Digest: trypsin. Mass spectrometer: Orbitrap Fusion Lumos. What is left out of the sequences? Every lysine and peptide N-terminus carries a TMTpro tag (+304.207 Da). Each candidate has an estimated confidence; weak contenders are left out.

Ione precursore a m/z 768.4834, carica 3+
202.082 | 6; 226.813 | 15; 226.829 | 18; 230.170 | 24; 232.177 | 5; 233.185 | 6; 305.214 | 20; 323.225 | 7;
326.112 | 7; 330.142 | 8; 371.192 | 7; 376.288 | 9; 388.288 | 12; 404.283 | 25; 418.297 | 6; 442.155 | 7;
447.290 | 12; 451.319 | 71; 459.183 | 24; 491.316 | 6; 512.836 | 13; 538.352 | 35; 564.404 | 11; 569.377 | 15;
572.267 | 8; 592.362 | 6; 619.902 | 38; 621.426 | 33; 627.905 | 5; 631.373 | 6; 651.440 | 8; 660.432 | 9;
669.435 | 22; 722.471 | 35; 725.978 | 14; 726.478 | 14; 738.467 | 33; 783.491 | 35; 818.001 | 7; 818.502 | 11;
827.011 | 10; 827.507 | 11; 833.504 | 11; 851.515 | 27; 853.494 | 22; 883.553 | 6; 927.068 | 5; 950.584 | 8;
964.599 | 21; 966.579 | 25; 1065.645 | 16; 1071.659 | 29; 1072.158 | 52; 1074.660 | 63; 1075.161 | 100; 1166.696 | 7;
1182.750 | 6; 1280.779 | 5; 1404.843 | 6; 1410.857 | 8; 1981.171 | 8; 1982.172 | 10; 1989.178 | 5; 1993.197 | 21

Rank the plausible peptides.
- VSTKLTVLDSLSK	99%

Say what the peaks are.
- 451.32: y1+
- 538.35: y2+
- 651.44: y3+
- 738.47: y4+
- 853.49: y5+
- 966.58: y6+
- 1065.65: y7+
- 1166.70: y8+
- 950.58: y12++
- 404.28: b1+
- 491.32: b2+
- 592.36: b3+
- 512.84: b4++
- 569.38: b5++
- 619.90: b6++
- 669.44: b7++
- 725.98: b8++
- 783.49: b9++
- 827.01: b10++
- 883.55: b11++
- 927.07: b12++
- 660.43: b7-H2O++
- 818.00: b10-H2O++
- 818.50: b10-NH3++
- 376.29: a1+
- 305.21: whole tag
- 726.48: b8++ iso1
- 827.51: b10++ iso1

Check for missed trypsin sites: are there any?
1, after K4.

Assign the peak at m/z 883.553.
m/z 883.553 is labelled b11++, which refers to the first 11 residues (VSTKLTVLDSL), charge 2+.

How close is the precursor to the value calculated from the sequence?
Expected m/z 768.4837; deviation -0.4 ppm.